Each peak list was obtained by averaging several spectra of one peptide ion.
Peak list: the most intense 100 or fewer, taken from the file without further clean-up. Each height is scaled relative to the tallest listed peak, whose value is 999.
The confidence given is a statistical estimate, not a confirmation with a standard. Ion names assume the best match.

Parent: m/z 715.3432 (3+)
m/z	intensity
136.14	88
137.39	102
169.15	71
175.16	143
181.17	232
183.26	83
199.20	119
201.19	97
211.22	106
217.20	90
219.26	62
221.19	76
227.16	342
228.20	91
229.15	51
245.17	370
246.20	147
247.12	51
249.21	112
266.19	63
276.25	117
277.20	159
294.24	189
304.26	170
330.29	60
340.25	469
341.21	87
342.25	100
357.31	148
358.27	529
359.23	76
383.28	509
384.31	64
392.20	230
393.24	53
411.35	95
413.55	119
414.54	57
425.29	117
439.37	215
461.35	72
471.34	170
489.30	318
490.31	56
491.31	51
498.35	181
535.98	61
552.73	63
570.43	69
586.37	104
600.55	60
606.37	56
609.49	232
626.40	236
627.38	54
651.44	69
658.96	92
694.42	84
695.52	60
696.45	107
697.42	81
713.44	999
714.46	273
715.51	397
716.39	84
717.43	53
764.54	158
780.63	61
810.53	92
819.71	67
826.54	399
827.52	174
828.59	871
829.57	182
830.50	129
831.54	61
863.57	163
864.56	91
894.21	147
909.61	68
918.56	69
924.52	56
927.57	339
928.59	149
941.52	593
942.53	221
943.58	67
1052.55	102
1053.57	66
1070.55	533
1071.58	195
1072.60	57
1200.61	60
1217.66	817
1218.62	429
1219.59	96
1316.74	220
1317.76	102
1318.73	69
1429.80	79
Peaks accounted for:
ion	m/z
y1+	175.16
y3+	383.28
y4+	498.35
y5+	626.40
y6++	357.31
y7+	826.54
y8+	941.52
y9+	1070.55
y9++	535.98
y10+	1217.66
y10++	609.49
y11+	1316.74
y11++	658.96
y12+	1429.80
y14+++	552.73
y15++	894.21
b2+	245.17
b3+	358.27
b4+	489.30
b5+	586.37
b8+	927.57
b11+	1318.73
y8-NH3+	924.52
y9-H2O+	1052.55
y10-NH3+	1200.61
y10-H2O++	600.55
b2-H2O+	227.16
b3-H2O+	340.25
b7-H2O+	810.53
b8-H2O+	909.61
a2+	217.20
a3+	330.29
a4+	461.35
b4-H2O+ or y8++	471.34
y14++ or b7+	828.59
b3+ isotope	359.23
y3+ isotope	384.31
b4+ isotope	490.31
y5+ isotope	627.38
y7+ isotope	827.52
b8+ isotope	928.59
y8+ isotope	942.53
y9+ isotope	1071.58
y10+ isotope	1218.62
y11+ isotope	1317.76
Leading candidate: M[+15.9949]PLMPELVFEDISQDHAR - 99%
Modifications: oxidation on M1
Theoretical neutral mass: 2143.0078 Da
Share of listed intensity explained: 60%

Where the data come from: Sample organism: Zea mays. Fragmentation: HCD. The fragment scans are low resolution (about ±0.5 m/z).